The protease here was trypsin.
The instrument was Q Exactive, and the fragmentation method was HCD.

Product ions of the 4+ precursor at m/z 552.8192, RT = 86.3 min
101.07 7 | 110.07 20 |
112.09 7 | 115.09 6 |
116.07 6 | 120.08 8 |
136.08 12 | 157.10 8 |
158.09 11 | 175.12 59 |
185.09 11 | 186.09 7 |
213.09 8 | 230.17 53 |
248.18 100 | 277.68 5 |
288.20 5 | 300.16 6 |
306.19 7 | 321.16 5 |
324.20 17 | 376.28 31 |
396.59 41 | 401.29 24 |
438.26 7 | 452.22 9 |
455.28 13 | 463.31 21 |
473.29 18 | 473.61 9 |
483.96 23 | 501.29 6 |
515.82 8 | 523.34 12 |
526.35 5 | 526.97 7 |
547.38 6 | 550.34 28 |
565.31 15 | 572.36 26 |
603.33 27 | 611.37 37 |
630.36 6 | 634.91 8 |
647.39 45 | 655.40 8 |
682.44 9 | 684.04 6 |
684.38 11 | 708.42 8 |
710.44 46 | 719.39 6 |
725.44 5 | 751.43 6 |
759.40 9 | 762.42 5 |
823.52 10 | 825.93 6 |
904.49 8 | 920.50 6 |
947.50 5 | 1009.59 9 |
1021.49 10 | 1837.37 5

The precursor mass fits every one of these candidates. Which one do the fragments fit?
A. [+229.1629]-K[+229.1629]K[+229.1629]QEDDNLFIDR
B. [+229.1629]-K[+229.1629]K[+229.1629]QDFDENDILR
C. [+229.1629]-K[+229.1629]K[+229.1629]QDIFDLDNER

B, which is [+229.1629]-K[+229.1629]K[+229.1629]QDFDENDILR. Matched ions (b and y): 1 for A, 12 for B and 3 for C.

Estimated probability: 99%
Annotated peaks: 101.07 [imm Q], 112.09 [imm R-NH3], 120.08 [imm F], 158.09 [y1-NH3], 175.12 [y1], 230.17 [cleaved tag], 288.20 [y2], 396.59 [b4^3+], 401.29 [y3], 483.96 [b6^3+], 526.97 [b7^3+], 603.33 [b9^3+], 630.36 [y5], 725.44 [b6^2+], 759.40 [y6], 904.49 [b9^2+], 1021.49 [y8]